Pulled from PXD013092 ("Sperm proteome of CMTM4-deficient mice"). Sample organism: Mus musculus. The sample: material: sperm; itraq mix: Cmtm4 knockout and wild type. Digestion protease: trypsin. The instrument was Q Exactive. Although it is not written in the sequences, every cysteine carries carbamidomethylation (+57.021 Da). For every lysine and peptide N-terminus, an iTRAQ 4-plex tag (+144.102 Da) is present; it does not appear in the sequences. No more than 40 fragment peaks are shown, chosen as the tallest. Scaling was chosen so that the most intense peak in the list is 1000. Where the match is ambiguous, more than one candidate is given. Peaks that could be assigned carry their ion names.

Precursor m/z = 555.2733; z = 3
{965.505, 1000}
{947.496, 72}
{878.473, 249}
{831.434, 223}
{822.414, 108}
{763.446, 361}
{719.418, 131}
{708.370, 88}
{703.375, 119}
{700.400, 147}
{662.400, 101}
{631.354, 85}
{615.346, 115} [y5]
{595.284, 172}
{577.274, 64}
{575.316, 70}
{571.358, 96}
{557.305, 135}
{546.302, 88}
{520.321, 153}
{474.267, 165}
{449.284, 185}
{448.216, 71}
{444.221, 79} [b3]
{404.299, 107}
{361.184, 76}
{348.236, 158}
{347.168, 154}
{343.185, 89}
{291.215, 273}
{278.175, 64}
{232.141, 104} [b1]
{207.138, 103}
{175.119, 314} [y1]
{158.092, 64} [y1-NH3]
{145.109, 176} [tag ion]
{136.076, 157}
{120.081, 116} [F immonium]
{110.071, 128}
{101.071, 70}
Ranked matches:
- SPDFTNENPLETR [90%]
Modifications: only the fixed ones | Chemical formula: C68[13C]3H110N19[15N]O26 | Calculated mass: 1662.7971 Da | Mass error: +0.6 ppm | Cleavages seen: 4 of 12 | Protein's organism: Mus musculus | Observed mass: 1662.798 Da | Order taken from the database: P2-D3, F4-N8, P9-T12